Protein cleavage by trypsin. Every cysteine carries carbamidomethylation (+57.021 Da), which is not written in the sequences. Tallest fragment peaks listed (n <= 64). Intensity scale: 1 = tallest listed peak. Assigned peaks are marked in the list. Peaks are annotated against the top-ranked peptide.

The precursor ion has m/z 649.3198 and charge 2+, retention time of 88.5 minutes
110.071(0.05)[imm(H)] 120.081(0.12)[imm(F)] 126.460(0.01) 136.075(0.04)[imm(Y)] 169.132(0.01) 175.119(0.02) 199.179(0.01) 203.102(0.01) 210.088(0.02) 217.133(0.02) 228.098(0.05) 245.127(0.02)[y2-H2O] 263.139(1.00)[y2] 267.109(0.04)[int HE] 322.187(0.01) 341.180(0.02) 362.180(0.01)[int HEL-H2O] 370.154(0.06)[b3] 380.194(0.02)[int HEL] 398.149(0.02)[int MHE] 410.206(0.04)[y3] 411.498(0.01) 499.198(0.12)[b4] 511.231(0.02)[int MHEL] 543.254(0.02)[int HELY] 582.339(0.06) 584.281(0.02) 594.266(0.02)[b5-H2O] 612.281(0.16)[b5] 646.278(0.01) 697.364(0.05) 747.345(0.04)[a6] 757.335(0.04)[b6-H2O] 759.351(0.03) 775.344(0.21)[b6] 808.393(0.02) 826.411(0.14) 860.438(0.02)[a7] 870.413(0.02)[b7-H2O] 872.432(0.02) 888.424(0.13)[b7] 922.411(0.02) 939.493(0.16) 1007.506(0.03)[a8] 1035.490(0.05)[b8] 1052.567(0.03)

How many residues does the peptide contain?
The peptide is 10 residues long.

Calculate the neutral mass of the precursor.
That works out to 1296.625 Da: (m/z − 1.00728) × 2.

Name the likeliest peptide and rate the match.
TMHELYLFPF (99%)

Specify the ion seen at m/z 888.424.
At m/z 888.424 the ion is b7, which denotes the first 7 residues (TMHELYL), charge 1+.